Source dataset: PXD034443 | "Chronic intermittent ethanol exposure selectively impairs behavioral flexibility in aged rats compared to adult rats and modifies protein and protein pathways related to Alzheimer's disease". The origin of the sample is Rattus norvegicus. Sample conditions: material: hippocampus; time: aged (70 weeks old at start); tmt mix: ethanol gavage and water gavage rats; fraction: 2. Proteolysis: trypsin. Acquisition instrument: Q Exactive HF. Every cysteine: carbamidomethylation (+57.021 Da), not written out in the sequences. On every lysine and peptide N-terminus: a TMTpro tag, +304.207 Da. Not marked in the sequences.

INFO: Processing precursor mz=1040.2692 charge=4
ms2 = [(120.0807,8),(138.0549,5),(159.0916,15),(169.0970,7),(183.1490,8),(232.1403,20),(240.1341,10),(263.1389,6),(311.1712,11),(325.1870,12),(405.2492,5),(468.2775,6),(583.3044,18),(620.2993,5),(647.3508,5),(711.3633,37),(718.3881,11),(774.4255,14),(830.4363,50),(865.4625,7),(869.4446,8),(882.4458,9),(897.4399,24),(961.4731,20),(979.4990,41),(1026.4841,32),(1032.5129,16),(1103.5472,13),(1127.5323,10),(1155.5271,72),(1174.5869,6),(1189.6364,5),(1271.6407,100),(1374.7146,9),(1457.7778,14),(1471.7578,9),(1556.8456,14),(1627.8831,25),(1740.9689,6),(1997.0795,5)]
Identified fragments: 232.1403 [y2], 620.2993 [y6], 830.4363 [y8], 961.4731 [y9], 1032.5129 [y10], 1103.5472 [y11], 1174.5869 [y12], 1271.6407 [y13], 1471.7578 [y15], 468.2775 [b1], 583.3044 [b2], 711.3633 [b3], 897.4399 [b4], 1026.4841 [b5], 1155.5271 [b6], 869.4446 [a4], 1127.5323 [a6], 169.0970 [int PA], 240.1341 [int PAA], 311.1712 [int PAAA], 325.1870 [int NPL], 405.2492 [int PPPL], 120.0807 [imm F], 159.0916 [imm W]
Proposed peptide: YDQWEEPPPLGANAFNPLNASASLPAAAMPITTADGR
How sure: fairly confident
Elemental formula: C179[13C]7H282N46[15N]2O58S
Mass error: -0.3 ppm
Bonds covered: 15 of 36
Protein: Nuclear receptor co-repressor 2 (Ncor2, A0A0G2JU91)
Residues: 2382-2418
Protein's organism: Rattus norvegicus
Observed mass: 4157.048 Da
Order taken from the database: P7-A22, S23-L24, P30-I31, T32-D35, G36-R37
Probable second peptide in the scan: FDKEEEAVAIANAADVGLAGYFYSQDPAQIWR, 4+, precursor 1039.04. Ions: 1457.7778 [b7], 1556.8456 [b8], 1627.8831 [b9], 1740.9689 [b10], 1997.0795 [b13]